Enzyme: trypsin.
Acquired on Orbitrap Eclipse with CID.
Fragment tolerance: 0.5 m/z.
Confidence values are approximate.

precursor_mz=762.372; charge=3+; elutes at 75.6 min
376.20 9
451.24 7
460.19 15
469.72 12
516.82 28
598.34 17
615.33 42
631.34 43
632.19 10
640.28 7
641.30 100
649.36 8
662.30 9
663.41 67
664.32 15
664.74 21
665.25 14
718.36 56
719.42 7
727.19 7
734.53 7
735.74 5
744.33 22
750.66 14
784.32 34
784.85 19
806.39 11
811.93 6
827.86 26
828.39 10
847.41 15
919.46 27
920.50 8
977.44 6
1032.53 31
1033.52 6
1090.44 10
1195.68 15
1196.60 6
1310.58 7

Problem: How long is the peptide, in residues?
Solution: Number of residues: 18.

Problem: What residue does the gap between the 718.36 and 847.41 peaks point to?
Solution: That is a gap of 129.05, so it matches glutamate (E) (residue mass 129.04).

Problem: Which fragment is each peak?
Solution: y4+ = 376.20 | y7+ = 631.34 | y8+ = 718.36 | y9+ = 847.41 | y11+ = 1090.44 | b4+ = 806.39 | b5+ = 919.46 | b6+ = 1032.53 | b6++ = 516.82 | b7+ = 1195.68 | b7++ = 598.34 | b8+ = 1310.58 | b10++ = 784.32 | b11++ = 827.86 | y7+ isotope = 632.19 | y8+ isotope = 719.42 | b5+ isotope = 920.50 | b6+ isotope = 1033.52 | b7+ isotope = 1196.60

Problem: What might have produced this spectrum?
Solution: [TMTpro]-ADEWLLYDQESPSASGGR, 0.99

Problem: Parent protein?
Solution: Acyl-CoA thioesterase 2 (KY5_2913c, A0A291Q879), residues 241 to 258.